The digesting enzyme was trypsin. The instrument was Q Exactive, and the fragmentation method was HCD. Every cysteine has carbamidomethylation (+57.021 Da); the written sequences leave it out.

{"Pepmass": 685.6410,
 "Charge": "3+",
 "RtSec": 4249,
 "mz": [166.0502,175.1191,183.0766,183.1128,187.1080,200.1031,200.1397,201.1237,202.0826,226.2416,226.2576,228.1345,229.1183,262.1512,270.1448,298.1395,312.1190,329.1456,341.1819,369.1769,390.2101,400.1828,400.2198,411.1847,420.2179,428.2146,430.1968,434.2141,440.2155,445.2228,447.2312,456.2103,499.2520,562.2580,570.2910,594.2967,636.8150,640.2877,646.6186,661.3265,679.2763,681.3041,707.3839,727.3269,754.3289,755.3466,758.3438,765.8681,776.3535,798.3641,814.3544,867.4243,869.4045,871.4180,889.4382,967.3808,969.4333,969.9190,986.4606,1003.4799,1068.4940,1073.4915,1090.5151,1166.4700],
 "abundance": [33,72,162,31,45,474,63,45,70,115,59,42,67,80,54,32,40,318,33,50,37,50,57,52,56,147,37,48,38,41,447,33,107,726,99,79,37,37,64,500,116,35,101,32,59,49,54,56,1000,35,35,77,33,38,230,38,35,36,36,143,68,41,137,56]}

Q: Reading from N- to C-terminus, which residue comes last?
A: The residue is arginine (R).

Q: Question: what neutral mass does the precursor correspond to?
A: Multiplying (m/z − 1.00728) by 3 gives a neutral mass of 2053.901 Da.

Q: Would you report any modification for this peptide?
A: Yes. To report: phosphorylation on S8.

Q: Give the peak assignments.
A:
y1: 175.1191
y2: 262.1512
y3: 390.2101
y4: 447.2312
y5: 562.2580
y6: 661.3265
y7: 776.3535
y8: 889.4382
y8++: 445.2228
y9: 1003.4799
y10: 1090.5151
y15++: 814.3544
b2: 200.1031
b3: 329.1456
b4: 428.2146
b5: 499.2520
b6: 570.2910
b11: 1166.4700
y7-H2O: 758.3438
y9-NH3: 986.4606
y10-NH3: 1073.4915
y12-H3PO4++: 636.8150
b2-NH3: 183.0766
b3-NH3: 312.1190
b4-NH3: 411.1847
b9-H3PO4: 867.4243
b11-H3PO4: 1068.4940
a4: 400.2198
int LS-H2O: 183.1128
int NL-CO: 200.1397
int LS: 201.1237
int SN: 202.0826
int NL: 228.1345
int EV: 229.1183
int VDGQ: 400.1828
int SNLD: 430.1968

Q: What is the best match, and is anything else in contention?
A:
  AQEVAADS(+79.97)LSNLDVDGQSR 99%

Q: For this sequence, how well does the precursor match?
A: With a calculated m/z of 685.6391, the error comes to +2.8 ppm.

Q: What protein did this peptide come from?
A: Protein CROWDED NUCLEI 1 (CRWN1, F4HRT5), residues 876 to 894 (shared; other genes: 1).

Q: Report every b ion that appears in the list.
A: b2, b3, b4, b5, b6 and b11.

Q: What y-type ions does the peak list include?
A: y1, y2, y3, y4, y5, y6, y7, y8, y9, y10 and y15.